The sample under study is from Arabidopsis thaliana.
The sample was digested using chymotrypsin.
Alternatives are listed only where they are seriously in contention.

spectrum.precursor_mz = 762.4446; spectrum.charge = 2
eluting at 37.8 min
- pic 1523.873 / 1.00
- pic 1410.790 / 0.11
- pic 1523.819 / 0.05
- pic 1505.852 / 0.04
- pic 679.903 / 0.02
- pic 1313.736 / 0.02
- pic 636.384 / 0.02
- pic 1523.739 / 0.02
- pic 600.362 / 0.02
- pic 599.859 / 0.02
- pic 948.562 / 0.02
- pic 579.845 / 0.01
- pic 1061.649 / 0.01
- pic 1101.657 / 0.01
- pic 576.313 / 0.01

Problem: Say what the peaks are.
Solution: 948.562 (y8) | 1061.649 (y9 +I) | 599.859 (y10++ +H) | 1313.736 (y11 +D) | 1410.790 (y12 +P) | 576.313 (b5) | 1101.657 (b9) | 579.845 (b10++ +G) | 636.384 (b11++ +L) | 679.903 (b12++ +S) | 1523.873 (p) | 600.362 (y10++ isotope)

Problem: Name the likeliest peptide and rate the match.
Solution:
1) IPDHIKRQLGLSF (very strong, 99%)